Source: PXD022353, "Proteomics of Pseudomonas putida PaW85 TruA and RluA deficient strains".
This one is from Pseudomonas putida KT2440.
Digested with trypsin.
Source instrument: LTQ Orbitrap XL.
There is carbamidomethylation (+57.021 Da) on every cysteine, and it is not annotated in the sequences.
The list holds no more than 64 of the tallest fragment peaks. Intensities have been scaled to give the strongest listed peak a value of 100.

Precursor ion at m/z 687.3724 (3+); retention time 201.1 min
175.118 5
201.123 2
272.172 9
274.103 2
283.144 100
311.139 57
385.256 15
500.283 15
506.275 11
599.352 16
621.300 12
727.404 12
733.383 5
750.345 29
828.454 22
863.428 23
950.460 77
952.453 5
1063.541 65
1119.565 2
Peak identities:
175.118 y1+
272.172 y2+
385.256 y3+
500.283 y4+
599.352 y5+
727.404 y6+
828.454 y7+
733.383 b8+
1119.565 b12+
274.103 TGD internal
Sequences that fit: {"IGFGSTAVITGDITQVDLPR": "90%"}
Intensity explained: 21%
Bond coverage: 9 of 19
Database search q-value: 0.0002
Protein: PhoH-like protein (ybeZ, Q88DN7)
Protein's organism: Pseudomonas putida
Measured neutral mass: 2059.095 Da
Likely interfering peptide: FYLSLEDSLMR, charge 2, m/z 687.34; its peaks: b2+ 311.139, y4+ 506.275, y5+ 621.300, y6+ 750.345, y7+ 863.428, y8+ 950.460, y9+ 1063.541